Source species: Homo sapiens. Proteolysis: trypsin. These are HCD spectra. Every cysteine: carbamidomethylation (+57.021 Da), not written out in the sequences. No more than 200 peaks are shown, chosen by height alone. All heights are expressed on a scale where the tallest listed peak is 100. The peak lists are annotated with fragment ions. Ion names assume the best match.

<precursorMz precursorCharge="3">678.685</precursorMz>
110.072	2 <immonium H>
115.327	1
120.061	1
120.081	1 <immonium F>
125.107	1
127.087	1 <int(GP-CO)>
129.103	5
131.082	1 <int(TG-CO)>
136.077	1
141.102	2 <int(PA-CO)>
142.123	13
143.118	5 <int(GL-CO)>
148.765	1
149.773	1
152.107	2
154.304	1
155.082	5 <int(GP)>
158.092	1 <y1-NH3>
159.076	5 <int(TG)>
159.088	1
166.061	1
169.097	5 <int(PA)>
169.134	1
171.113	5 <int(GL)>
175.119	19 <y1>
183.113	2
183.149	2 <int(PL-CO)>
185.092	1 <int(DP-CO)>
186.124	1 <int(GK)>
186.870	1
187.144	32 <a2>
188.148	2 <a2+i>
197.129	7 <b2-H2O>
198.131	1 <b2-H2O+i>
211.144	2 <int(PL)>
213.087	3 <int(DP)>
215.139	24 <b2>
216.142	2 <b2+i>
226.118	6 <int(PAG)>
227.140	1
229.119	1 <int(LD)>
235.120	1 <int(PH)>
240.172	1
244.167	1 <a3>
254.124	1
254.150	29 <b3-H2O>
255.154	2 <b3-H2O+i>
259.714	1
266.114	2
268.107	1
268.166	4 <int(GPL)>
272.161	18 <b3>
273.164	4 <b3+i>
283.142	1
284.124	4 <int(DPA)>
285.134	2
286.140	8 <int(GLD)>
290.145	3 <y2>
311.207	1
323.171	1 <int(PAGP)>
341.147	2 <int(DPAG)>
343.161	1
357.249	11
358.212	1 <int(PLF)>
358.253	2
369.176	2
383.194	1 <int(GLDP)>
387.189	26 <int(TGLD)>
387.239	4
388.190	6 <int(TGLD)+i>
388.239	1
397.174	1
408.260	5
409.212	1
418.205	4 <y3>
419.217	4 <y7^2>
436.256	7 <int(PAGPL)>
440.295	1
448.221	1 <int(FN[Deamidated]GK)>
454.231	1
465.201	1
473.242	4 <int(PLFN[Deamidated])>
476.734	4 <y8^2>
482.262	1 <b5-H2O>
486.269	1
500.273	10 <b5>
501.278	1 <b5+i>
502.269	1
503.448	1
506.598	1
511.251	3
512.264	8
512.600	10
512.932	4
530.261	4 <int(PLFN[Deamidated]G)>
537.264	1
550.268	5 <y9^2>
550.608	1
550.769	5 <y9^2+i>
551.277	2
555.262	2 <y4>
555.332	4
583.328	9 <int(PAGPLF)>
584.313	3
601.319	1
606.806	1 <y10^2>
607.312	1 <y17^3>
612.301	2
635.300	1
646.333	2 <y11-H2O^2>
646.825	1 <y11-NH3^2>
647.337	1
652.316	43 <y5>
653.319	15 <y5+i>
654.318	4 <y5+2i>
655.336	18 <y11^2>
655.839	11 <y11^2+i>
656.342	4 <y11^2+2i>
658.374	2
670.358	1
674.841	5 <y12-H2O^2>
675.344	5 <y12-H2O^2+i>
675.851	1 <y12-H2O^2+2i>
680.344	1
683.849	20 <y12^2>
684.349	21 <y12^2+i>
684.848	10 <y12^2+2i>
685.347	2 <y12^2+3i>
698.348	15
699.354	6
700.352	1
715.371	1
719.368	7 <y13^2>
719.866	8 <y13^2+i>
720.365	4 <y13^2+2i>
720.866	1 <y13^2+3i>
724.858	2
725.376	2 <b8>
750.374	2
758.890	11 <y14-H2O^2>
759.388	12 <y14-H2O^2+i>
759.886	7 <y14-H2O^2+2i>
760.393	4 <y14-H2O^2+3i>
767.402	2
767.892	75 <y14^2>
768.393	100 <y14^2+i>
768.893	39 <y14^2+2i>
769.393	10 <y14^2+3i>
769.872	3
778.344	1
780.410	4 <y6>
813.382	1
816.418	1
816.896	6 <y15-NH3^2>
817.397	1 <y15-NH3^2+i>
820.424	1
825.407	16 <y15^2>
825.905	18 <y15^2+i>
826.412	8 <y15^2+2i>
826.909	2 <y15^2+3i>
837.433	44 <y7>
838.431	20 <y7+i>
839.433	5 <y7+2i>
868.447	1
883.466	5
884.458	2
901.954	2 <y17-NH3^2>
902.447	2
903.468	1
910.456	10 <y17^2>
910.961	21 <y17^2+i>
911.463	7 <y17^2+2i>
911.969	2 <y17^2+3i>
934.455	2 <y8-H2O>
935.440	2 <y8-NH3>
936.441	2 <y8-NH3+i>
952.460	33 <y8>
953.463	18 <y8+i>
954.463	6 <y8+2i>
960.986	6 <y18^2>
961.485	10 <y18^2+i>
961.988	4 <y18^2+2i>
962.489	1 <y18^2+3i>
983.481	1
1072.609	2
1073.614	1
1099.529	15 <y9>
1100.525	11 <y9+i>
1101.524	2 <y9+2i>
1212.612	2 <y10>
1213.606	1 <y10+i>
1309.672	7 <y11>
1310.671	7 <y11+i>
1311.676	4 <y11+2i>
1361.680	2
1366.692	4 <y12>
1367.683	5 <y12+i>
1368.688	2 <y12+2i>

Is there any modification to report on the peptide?
Yes, this peptide carries deamidation on N12.

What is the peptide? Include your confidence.
  ITGLDPAGPLFN[Deamidated]GKPHQDR 99%